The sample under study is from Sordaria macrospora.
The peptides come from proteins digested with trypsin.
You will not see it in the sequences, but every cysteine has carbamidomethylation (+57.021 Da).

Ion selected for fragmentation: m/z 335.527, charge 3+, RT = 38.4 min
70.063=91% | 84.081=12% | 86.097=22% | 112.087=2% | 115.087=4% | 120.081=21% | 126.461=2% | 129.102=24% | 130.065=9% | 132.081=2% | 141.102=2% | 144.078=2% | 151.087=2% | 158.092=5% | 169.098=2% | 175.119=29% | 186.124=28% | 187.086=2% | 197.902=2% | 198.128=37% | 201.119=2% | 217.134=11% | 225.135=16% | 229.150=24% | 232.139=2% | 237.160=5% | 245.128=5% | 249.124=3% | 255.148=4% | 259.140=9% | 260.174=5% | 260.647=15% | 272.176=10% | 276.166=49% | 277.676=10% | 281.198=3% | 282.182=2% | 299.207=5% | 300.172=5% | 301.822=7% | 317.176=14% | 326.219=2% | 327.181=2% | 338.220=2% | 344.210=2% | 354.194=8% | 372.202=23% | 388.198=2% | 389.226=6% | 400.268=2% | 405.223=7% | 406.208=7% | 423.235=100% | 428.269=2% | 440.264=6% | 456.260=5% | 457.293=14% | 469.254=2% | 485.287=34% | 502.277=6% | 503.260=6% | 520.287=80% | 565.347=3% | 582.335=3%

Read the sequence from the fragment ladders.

Given a precursor m/z of 335.527 and a charge of 3+, the neutral mass equals 1003.559 Da.

y ions, from the C-terminus, starting at water plus a proton (19.018):
y1 175.119: +156.101 = R
y2 276.166: +101.047 = T
y3 423.235: +147.069 = F
y4 520.287: +97.052 = P
Gap from the last y ion to MH+: 484.28 = a stretch that the mass alone does not identify

b-ion ladder, read starting at the N-terminus, from a single proton (1.007):
b2 186.124: +185.117 = a gap consistent with G + K
b3 372.202: +186.078 = W
b4 485.287: +113.085 = L/I
b5 582.335: +97.048 = P
Gap from the last b ion to MH+ - H2O: 404.22 = a stretch that the mass alone does not identify

Sequence with mass gaps: [185.117 Da]WLPFTR. Leu and Ile weigh the same, so both are written L.

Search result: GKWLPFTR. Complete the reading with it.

The gap of 185.117 is GK, calculated 185.116.
Whole peptide: calculated 1003.560 Da, measured 1003.559.

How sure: almost certain, 99%
Peaks accounted for: P immonium (70.063), K-NH3 immonium (84.081), L/I immonium (86.097), R-NH3 immonium (112.087), F immonium (120.081), y1-NH3 (158.092), b2-NH3 (169.098), y1 (175.119), b2 (186.124), internal-PF-CO (217.134), internal-PF (245.128), internal-FT (249.124), y2-NH3 (259.140), y4++ (260.647), internal-WL-CO (272.176), y2 (276.166), internal-WL (300.172), a3 (344.210), b3-H2O (354.194), b3 (372.202), y3-H2O (405.223), y3-NH3 (406.208), y3 (423.235), a4 (457.293), b4 (485.287), y4-H2O (502.277), y4-NH3 (503.260), y4 (520.287), b5 (582.335)